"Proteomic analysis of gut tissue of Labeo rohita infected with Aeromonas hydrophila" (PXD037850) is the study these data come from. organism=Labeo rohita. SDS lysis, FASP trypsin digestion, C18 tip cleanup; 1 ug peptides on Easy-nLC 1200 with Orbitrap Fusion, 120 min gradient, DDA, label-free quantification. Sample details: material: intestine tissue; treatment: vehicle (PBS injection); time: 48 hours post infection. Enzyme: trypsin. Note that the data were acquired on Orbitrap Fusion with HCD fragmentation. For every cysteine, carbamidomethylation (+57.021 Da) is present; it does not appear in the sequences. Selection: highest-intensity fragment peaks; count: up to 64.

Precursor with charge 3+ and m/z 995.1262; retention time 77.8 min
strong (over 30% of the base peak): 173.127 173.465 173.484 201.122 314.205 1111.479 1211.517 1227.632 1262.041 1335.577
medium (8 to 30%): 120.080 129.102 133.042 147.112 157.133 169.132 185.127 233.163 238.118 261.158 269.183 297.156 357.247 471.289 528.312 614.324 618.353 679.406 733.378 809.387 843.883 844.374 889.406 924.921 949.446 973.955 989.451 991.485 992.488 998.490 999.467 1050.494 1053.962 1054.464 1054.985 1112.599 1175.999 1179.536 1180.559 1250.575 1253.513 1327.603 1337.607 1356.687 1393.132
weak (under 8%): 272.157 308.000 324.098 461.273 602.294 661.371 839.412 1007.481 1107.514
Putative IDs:
* SLLFTAEDEEACCMVN[Deamidated]NYRPPQPLK | good, 95%
* SLLFTAEDEEACCMVNN[Deamidated]YRPPQPLK | speculative, 5%
Elemental formula: C128H199N33O43S3 | Precursor mass error: +0.2 ppm | Bonds covered: 15 of 24 | Order not shown by the fragments: S1-L2, C13-V15, N16-R19, P20-Q22, P23-L24
Matched peaks, assuming the first: 120.080 = Imm-F; 129.102 = y1-H2O; 133.042 = Imm-C(cam); 147.112 = y1; 173.127 = a2; 201.122 = b2; 233.163 = internal LF-CO; 261.158 = internal LF; 314.205 = b3; 357.247 = y3; 461.273 = b4; 614.324 = y10²⁺; 679.406 = y6; 809.387 = y13²⁺; 889.406 = y14²⁺; 924.921 = y15²⁺; 989.451 = y16²⁺; 1053.962 = y17²⁺; 1054.464 = y17²⁺+i; 1111.479 = y18²⁺; 1175.999 = y19²⁺; 1211.517 = y20²⁺; 1227.632 = y10; 1262.041 = y21²⁺; 1335.577 = y22²⁺